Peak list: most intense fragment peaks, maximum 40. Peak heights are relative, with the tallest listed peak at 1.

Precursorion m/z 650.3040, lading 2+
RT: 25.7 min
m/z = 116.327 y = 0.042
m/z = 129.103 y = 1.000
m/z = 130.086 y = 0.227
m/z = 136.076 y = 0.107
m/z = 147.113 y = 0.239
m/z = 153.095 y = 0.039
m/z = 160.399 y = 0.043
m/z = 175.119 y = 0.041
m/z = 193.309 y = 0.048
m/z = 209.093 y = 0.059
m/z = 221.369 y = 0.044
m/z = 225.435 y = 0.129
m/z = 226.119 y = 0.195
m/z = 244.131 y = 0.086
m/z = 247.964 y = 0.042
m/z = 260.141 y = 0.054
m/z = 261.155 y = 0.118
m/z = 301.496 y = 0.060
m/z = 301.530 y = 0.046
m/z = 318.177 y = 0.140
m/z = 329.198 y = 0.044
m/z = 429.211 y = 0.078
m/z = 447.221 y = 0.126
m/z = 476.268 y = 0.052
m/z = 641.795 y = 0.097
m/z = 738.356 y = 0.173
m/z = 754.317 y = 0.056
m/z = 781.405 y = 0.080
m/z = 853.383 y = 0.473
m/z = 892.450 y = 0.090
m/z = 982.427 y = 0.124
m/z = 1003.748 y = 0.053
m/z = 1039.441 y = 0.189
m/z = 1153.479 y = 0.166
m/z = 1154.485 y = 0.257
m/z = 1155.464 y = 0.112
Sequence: VGYRFDDEGNK (confident)
Molecular formula: C56H82N16O20
Calculated mass: 1298.5891 Da
Precursor error: +3.3 ppm
Precursor neutral mass: 1298.593 Da
Stretches of unproven order: V1-D6
Fragment matches: 129.103: a2; 130.086: y1-17; 136.076: imm. Y; 147.113: y1; 244.131: y2-17; 261.155: y2; 318.177: y3; 429.211: y4-18; 447.221: y4; 641.795: parent-17^2; 738.356: b6; 853.383: b7; 982.427: b8; 1039.441: b9; 1153.479: b10

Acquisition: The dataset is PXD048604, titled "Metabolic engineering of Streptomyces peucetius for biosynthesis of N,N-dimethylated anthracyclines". Species: Streptomyces peucetius subsp. caesius. The peptides come from proteins digested with trypsin. The instrument was Q Exactive HF, and the fragmentation method was HCD.